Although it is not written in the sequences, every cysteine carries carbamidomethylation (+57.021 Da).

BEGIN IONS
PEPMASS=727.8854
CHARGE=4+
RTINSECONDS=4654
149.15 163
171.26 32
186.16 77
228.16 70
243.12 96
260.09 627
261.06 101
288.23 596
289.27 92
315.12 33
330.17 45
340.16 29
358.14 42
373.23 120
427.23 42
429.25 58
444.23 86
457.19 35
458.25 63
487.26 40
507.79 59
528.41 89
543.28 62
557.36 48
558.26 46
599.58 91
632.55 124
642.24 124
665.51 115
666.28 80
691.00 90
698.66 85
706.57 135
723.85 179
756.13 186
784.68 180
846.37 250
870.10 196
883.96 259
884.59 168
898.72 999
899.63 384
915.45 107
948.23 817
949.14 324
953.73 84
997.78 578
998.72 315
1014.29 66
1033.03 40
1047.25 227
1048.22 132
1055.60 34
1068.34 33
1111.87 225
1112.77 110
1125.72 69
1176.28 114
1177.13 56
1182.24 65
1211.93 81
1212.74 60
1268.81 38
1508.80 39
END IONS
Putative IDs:
#1 MQINAEEVVVGDLVEVKGGDRVPADLR (prob. 99%)
Elemental formula: C124H210N36O42S
Calculated monoisotopic mass: 2907.5124 Da
Precursor error: +0.0 ppm
Bonds covered: 15 of 26
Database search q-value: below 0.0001
Source protein: Sodium/potassium-transporting ATPase subunit alpha-2 (Atp1a2, Q6PIE5)
Organism: Mus musculus
Peak assignments: 243.12 (b2-NH3); 260.09 (b2); 288.23 (y2); 373.23 (b3); 457.19 (y4-NH3); 458.25 (b8++); 487.26 (b4); 507.79 (b9++); 528.41 (y10++); 599.58 (y17+++); 632.55 (y18+++); 642.24 (y12++); 665.51 (y19+++); 691.00 (b13-H2O++); 698.66 (y20+++); 706.57 (y13++); 756.13 (y14++); 784.68 (y22+++); 846.37 (y24+++); 870.10 (y16++); 883.96 (y25+++); 898.72 (y17++); 915.45 (b8); 948.23 (y18++); 997.78 (y19++); 1033.03 (b20-H2O++); 1047.25 (y20++); 1055.60 (y10); 1111.87 (y21++); 1176.28 (y22++); 1211.93 (y23++); 1268.81 (y24++)

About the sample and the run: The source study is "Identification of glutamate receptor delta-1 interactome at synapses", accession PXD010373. Species: Mus musculus. Sample details: strain: Swiss; material: brain synaptic membrane fraction; time: postnatal day 15; extract: immunoprecipitation, on-bead tryptic digest. For digestion, trypsin was used. Precursors were fragmented using HCD; instrument: Orbitrap Fusion Lumos. Fragments were measured at unit resolution, so match them within 0.5 m/z.